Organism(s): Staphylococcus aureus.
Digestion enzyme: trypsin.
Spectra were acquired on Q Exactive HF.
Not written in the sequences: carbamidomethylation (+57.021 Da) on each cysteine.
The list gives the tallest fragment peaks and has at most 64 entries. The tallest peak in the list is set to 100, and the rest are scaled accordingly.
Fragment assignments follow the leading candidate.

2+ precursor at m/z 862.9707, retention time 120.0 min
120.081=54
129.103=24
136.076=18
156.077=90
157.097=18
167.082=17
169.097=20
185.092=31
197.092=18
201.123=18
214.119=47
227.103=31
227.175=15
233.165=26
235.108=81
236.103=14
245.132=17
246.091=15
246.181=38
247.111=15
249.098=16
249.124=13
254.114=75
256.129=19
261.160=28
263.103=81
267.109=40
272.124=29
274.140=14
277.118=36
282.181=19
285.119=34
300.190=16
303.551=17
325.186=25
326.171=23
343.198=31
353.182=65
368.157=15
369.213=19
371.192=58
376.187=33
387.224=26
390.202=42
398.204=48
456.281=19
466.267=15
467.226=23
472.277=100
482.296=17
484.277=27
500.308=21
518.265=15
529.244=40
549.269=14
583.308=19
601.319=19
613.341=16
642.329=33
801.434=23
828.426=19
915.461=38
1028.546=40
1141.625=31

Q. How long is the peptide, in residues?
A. Peptide length = 16 residues.

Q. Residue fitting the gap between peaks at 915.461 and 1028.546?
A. Here the gap is 113.085, a match for leucine or isoleucine (L/I) with its residue mass of 113.084.

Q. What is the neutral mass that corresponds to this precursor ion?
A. Result 1723.927 Da; calc: (m/z − 1.00728) × 2.

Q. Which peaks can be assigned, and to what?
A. {"156.077": "y1", "285.119": "y2", "529.244": "y4", "642.329": "y5", "828.426": "y7", "915.461": "y8", "1028.546": "y9", "1141.625": "y10", "214.119": "b2", "398.204": "b4", "267.109": "y2-H2O", "197.092": "b2-NH3", "467.226": "b5-H2O", "254.114": "PSS-H2O internal", "256.129": "SSV-H2O internal", "272.124": "PSS internal", "274.140": "SSV internal", "282.181": "SVI-H2O internal", "300.190": "SVI internal", "371.192": "PSSV internal", "387.224": "SSVI internal", "484.277": "PSSVI internal"}

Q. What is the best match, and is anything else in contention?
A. VNPSSVILSSVLMLEH (almost certain)

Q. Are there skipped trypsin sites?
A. No missed sites.